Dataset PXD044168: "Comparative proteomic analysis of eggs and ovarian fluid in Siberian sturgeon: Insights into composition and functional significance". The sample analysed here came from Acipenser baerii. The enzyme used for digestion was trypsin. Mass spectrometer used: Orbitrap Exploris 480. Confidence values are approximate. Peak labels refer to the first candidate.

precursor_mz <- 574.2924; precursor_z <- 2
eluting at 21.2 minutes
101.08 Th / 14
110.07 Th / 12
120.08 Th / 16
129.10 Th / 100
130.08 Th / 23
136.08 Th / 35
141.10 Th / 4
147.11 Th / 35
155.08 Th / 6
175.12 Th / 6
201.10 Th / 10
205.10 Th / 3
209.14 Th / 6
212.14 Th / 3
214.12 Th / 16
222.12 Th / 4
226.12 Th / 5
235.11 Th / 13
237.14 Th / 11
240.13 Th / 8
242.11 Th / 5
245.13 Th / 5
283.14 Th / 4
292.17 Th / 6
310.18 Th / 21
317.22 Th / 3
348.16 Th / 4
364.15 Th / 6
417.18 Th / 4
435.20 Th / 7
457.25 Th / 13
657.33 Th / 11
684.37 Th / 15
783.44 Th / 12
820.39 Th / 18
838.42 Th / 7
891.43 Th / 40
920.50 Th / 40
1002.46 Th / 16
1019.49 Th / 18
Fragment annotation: {"immonium F": 120.08, "y(1)-H2O+": 129.10, "immonium Y": 136.08, "y(1)+": 147.11, "int(AY)": 235.11, "b(2)-NH3+": 240.13, "y(2)-H2O+": 292.17, "y(2)+": 310.18, "int(AEF)": 348.16, "y(3)+": 457.25, "y(5)+": 657.33, "y(6)+": 820.39, "b(7)+": 838.42, "y(7)+": 891.43, "y(8)-NH3+": 1002.46, "y(8)+": 1019.49}
Hits:
1. KQAYAEFYK (0.99)
Modified residues: none
Elemental formula: C55H78N12O15
Calculated monoisotopic mass: 1146.5710 Da
Precursor error: -0.6 ppm
Matched intensity: 62%
Bond coverage: 7 of 8
Protein match: Cytochrome c oxidase subunit 6C (EOD39_18988, A0A444UZE7)
Observed mass: 1146.570 Da
Order not shown by the fragments: A5-E6